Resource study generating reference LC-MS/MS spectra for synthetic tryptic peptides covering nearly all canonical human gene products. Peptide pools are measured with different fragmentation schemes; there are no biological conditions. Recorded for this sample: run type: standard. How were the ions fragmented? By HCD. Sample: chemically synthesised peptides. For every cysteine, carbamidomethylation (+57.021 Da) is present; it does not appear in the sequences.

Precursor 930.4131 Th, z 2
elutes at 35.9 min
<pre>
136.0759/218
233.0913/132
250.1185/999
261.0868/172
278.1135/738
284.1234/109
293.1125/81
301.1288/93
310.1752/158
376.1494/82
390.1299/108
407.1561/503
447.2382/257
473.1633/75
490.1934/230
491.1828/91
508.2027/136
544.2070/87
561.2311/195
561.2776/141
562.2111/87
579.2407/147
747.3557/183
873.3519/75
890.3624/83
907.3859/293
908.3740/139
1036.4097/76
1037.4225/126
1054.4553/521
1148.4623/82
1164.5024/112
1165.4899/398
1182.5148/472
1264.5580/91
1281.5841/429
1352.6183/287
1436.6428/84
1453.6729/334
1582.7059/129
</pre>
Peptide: NYETAVQFCWNHYK
Assignment confidence: confident
Modified residues: only the fixed ones
Formula: C85H114N22O24S
Precursor error: +1.0 ppm
Share of listed intensity explained: 88%
Bond coverage: 11 of 13
Observed mass: 1858.812 Da
Residues the ladder does not order: N1-Y2, Y13-K14
Peak identities: y2 +YK (310.1752) | y3 +H (447.2382) | y4 +N (561.2776) | y5 +W (747.3557) | y6 +C (907.3859) | y7 +F (1054.4553) | y8 +Q (1182.5148) | y9 +V (1281.5841) | y10 +A (1352.6183) | y11 +T (1453.6729) | y12 +E (1582.7059) | b2 +NY (278.1135) | b3 +E (407.1561) | b4 +T (508.2027) | b5 +A (579.2407) | y6-NH3 (890.3624) | y7-NH3 (1037.4225) | y8-NH3 (1165.4899) | y9-NH3 (1264.5580) | y11-NH3 (1436.6428) | b2-NH3 (261.0868) | b3-NH3 (390.1299) | b4-H2O (490.1934) | b5-H2O (561.2311) | b5-NH3 (562.2111) | a2 (250.1185) | internal YE (293.1125) | internal WN (301.1288) | imm Y (136.0759)